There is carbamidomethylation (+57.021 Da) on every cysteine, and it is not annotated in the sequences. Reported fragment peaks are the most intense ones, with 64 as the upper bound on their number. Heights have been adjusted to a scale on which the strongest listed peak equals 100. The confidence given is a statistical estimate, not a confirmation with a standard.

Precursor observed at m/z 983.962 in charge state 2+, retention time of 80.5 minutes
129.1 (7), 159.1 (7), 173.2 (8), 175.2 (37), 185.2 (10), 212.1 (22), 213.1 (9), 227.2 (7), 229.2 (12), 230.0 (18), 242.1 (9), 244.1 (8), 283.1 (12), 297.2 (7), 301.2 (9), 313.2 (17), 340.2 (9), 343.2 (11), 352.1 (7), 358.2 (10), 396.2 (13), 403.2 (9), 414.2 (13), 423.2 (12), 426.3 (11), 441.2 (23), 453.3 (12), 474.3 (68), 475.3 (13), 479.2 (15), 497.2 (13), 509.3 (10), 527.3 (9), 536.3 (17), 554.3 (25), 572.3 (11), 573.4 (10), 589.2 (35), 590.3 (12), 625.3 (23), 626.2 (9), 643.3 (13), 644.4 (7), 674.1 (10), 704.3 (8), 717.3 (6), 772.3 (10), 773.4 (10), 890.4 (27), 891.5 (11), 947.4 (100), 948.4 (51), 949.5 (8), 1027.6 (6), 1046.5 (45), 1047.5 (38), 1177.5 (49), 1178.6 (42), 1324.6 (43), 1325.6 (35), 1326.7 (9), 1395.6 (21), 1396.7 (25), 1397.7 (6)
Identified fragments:
175.2	y1
403.2	y3
474.3	y4
589.2	y5
704.3	y6
890.4	y8
947.4	y9
1046.5	y10
1177.5	y11
1324.6	y12
1395.6	y13
129.1	b2
230.0	b3
301.2	b4
358.2	b5
572.3	b7
643.3	b8
212.1	b3-H2O
283.1	b4-H2O
340.2	b5-H2O
441.2	b6-H2O
554.3	b7-H2O
625.3	b8-H2O
772.3	b9-H2O
475.3	y4 13C
590.3	y5 13C
626.2	b8-H2O 13C
644.4	b8 13C
891.5	y8 13C
948.4	y9 13C
1047.5	y10 13C
1178.6	y11 13C
1325.6	y12 13C
Leading candidate: GATAGTLAFMVGGEDDAVER
Probability correct: 99%
Theoretical neutral mass: 1965.9102 Da; Intensity explained: 72%; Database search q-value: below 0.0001; From protein: 3-hydroxyisobutyrate dehydrogenase (mmsB, A0QSJ0); Location: 124-143; Observed mass: 1965.909 Da

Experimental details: The sample derives from Mycolicibacterium smegmatis. Experimental condition: material: whole cells; medium: Middlebrook 7H9; time: mid-exponential phase (OD600 0.8); genotype: nagA deletion mutant. The digesting enzyme was trypsin. Spectrometer: Orbitrap Fusion. The fragment scans are low resolution (about ±0.5 m/z).